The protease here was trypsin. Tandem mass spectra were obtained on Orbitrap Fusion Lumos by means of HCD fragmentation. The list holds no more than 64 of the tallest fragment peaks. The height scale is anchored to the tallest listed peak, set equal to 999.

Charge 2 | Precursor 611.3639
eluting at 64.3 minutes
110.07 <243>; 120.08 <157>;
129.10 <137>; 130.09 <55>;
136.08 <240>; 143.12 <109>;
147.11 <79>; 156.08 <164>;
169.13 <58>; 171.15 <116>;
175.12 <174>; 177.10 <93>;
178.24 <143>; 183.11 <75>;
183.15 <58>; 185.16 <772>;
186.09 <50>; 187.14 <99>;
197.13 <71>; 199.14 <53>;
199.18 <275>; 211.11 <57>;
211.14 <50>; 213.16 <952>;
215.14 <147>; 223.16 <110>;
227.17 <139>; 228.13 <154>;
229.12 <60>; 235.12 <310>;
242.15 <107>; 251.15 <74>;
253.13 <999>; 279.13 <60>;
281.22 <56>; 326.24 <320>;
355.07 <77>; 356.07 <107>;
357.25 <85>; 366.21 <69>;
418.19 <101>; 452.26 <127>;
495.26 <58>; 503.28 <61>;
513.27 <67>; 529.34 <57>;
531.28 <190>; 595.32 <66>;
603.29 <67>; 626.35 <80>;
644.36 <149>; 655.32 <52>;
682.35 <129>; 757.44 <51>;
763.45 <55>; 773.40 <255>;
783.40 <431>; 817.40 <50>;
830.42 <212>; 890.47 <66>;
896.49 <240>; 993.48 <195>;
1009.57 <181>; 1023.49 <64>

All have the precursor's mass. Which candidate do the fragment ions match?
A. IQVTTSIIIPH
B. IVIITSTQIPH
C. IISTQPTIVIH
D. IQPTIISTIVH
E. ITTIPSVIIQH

(B)
Matching b and y ions: 4 for A, 10 for B, 2 for C, 2 for D and 2 for E.

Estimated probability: 0.99
Assignments:
- 156.08: y(1)
- 253.13: y(2)
- 366.21: y(3)
- 595.32: y(5)
- 682.35: y(6)
- 783.40: y(7)
- 896.49: y(8)
- 1009.57: y(9)
- 213.16: b(2)
- 326.24: b(3)
- 235.12: y(2)-H2O
- 185.16: a(2)
- 183.15: int(IP-CO)
- 187.14: int(IT-CO)
- 197.13: int(IT-H2O)
- 199.18: int(II-CO)
- 211.14: int(IP)
- 215.14: int(IT)
- 227.17: int(II)
- 242.15: int(QI)
- 418.19: int(TSTQ)
- 110.07: immonium H